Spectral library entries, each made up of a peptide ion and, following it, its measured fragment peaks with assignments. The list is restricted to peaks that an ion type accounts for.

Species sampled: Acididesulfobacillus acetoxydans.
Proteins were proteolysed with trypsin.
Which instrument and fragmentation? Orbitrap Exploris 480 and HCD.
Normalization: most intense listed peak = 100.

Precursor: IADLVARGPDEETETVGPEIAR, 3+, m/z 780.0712
157.134 [19] "a2"
175.120 [14] "y1"
185.129 [16] "b2"
293.173 [8] "y5++"
300.156 [25] "b3"
359.242 [7] "y3"
399.228 [8] "int ADLV"
585.339 [23] "y5"
642.360 [100] "y6"
739.450 [6] "b7"
741.430 [25] "y7"
774.074 [10] "prec-H2O+++"
842.481 [34] "y8"
913.963 [22] "y17++"
963.491 [24] "y18++"
971.511 [15] "y9"
1008.551 [6] "b10"
1069.041 [8] "y20-NH3++"
1077.549 [22] "y20++"
1104.058 [7] "y21-H2O++"
1113.065 [10] "y21++"
1113.563 [18] "y21++ iso1"
1137.606 [8] "b11"
1266.642 [9] "b12"
Estimated probability: 0.99

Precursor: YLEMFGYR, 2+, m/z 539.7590
102.056 [5] "E immonium"
120.081 [32] "F immonium"
136.076 [92] "Y immonium"
175.120 [10] "y1"
215.140 [6] "int LE-CO"
243.136 [6] "int LE"
249.161 [63] "a2"
277.156 [19] "b2"
378.180 [3] "y3-NH3"
395.209 [9] "y3"
406.200 [8] "b3"
525.249 [5] "y4-NH3"
542.274 [24] "y4"
673.317 [40] "y5"
784.347 [9] "y6-H2O"
802.360 [100] "y6"
915.445 [25] "y7"
Estimated probability: 0.99